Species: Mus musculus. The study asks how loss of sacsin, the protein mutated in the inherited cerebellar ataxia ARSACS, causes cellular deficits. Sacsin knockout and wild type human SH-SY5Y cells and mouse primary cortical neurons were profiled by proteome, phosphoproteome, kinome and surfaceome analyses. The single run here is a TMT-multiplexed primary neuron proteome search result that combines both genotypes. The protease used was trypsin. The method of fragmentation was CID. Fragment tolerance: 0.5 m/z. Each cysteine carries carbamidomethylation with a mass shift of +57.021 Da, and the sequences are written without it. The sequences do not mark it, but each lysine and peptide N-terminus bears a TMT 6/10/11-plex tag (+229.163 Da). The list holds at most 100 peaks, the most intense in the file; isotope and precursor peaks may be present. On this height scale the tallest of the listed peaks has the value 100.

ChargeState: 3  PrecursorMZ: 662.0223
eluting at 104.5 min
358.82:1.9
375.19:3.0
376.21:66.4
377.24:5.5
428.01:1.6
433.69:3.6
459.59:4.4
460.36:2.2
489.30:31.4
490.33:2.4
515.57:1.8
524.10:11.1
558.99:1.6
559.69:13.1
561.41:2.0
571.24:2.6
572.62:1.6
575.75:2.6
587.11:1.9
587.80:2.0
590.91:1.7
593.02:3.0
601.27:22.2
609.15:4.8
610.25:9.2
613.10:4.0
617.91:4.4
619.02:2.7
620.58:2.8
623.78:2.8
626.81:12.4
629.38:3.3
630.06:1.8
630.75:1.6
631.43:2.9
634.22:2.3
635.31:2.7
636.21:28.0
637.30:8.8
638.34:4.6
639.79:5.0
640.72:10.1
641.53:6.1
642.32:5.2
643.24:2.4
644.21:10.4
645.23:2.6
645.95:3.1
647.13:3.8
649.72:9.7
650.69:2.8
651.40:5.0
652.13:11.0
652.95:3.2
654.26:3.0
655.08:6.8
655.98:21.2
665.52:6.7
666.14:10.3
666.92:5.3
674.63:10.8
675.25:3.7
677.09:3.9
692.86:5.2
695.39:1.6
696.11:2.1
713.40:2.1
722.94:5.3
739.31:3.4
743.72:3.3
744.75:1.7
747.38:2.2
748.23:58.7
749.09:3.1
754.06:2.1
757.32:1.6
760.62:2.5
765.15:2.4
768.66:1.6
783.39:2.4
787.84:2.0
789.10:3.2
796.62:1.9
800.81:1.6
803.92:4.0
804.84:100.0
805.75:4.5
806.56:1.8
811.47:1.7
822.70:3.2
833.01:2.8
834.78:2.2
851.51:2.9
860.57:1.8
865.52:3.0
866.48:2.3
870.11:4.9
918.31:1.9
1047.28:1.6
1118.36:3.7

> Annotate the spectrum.
376.21 y1 +K | 489.30 y2 +L | 636.21 y3 +F | 524.10 b7(2+) | 1118.36 b8 +A | 559.69 b8(2+) | 610.25 b9(2+) +T | 674.63 b10(2+) +E | 748.23 b11(2+) +F | 804.84 b12(2+) +L | 601.27 b9-H2O(2+) | 655.98 prec-H2O(3+) | 377.24 y1 M+1 | 490.33 y2 M+1 | 637.30 y3 M+1

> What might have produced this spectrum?
ESLTEEEATEFLK
Estimated probability: 0.99

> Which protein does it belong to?
Death-associated protein kinase 1 (Dapk1, Q80YE7), residues 109 to 121.

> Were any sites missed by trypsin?
No missed cleavages.

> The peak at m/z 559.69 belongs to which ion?
Peak at m/z 559.69, assigned b8(2+): the first 8 residues (ESLTEEEA), charge 2+.